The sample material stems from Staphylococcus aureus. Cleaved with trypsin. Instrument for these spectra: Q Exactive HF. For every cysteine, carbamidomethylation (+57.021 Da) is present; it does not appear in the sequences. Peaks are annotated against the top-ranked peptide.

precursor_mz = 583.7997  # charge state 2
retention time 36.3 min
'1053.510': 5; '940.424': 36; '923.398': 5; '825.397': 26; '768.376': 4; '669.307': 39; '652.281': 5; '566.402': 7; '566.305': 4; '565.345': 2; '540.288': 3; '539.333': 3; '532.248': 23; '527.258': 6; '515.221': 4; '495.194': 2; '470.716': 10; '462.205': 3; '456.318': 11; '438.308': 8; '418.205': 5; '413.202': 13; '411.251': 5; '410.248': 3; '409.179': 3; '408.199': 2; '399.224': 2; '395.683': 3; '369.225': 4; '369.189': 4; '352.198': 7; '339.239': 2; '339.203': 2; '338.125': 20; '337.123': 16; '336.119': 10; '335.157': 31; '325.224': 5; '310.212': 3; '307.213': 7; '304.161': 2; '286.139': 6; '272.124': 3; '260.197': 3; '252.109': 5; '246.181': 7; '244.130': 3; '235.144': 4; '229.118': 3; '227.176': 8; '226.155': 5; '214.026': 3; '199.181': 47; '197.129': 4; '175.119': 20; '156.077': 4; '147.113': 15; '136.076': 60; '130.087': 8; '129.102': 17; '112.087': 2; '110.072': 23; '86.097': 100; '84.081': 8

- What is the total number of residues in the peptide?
  The peptide has 10 residues.

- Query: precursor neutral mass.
  Result 1165.585 Da; calc: (m/z − 1.00728) × 2.

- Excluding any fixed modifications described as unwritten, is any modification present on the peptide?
  Modifications to report: none.

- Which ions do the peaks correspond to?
  y(1) +R: 175.119
y(2) +E: 304.161
y(3) +N: 418.205
y(4) +N: 532.248
y(5) +H: 669.307
y(5)++: 335.157
y(6) +V: 768.376
y(7) +G: 825.397
y(7)++: 413.202
y(8) +D: 940.424
y(8)++: 470.716
y(9) +I: 1053.510
y(9)++: 527.258
b(2) +II: 227.176
b(4) +DG: 399.224
y(4)-NH3: 515.221
y(5)-NH3: 652.281
y(8)-NH3: 923.398
y(8)-NH3++: 462.205
a(2): 199.181
internal-ID: 229.118
internal-HN: 252.109
internal-DGV: 272.124
internal-IDG: 286.139
internal-GVHN: 408.199
internal-HNNE: 495.194
imm L/I: 86.097
imm H: 110.072
imm R-NH3: 112.087

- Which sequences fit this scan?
  1. IIDGVHNNER: 99%

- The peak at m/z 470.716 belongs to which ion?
  Identity of m/z 470.716: y(8)++ - the last 8 residues (DGVHNNER), charge 2+.

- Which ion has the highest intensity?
  m/z 86.097 is imm L/I: the immonium ion of leucine or isoleucine.